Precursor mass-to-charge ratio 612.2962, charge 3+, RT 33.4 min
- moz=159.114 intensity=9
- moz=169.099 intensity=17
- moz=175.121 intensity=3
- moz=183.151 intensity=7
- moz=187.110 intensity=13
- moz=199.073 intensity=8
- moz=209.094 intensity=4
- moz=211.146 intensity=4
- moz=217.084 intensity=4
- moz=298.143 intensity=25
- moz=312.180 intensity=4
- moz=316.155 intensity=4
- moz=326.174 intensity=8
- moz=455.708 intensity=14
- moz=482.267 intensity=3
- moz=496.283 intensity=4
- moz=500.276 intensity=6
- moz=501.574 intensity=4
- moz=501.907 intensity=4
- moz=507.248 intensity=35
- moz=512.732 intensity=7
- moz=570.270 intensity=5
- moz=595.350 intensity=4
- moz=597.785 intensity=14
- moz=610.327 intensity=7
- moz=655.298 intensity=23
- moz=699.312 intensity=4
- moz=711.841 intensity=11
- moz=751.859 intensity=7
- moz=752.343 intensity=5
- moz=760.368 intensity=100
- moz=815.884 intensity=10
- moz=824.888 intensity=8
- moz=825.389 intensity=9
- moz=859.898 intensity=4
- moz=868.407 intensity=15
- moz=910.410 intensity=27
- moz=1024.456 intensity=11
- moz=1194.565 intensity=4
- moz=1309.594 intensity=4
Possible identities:
#1 VSEPIDGLNPNEEEHR, 99%
Molecular formula: C76H119N23O30 | Error: +9.5 ppm | Matched intensity: 94% | Cleavages seen: 12 of 15 | Protein: Platelet glycoprotein 4 (CD36, P16671) | Protein positions: 353-368 | Stretches of unproven order: G7-L8, P10-N11
Peaks accounted for:
- y13(2+), 760.368
- y13(3+), 507.248
- y7, 910.410
- b3-H2O, 298.143
- y11(2+), 655.298
- b2-H2O, 169.099
- y15(2+), 868.407
- y7(2+), 455.708
- y10(2+), 597.785
- b2, 187.110
- y12(2+), 711.841
- y8, 1024.456
- y14-H2O(2+), 815.884
- a2, 159.114
- y14(2+) iso1, 825.389
- internal SE-H2O, 199.073
- y14(2+), 824.888
- internal PID, 326.174
- y13-NH3(2+), 751.859
- y8(2+), 512.732
- internal PIDGLN, 610.327
- internal PI-CO, 183.151
- y4, 570.270
- internal SE, 217.084
- y2, 312.180
- y15-NH3(2+), 859.898
- internal PIDGL, 496.283
- b3, 316.155
- y10, 1194.565
- y5, 699.312
- internal PI, 211.146
- y11, 1309.594
- y1, 175.121

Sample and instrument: Species: Homo sapiens. The spectra were recorded with HCD fragmentation.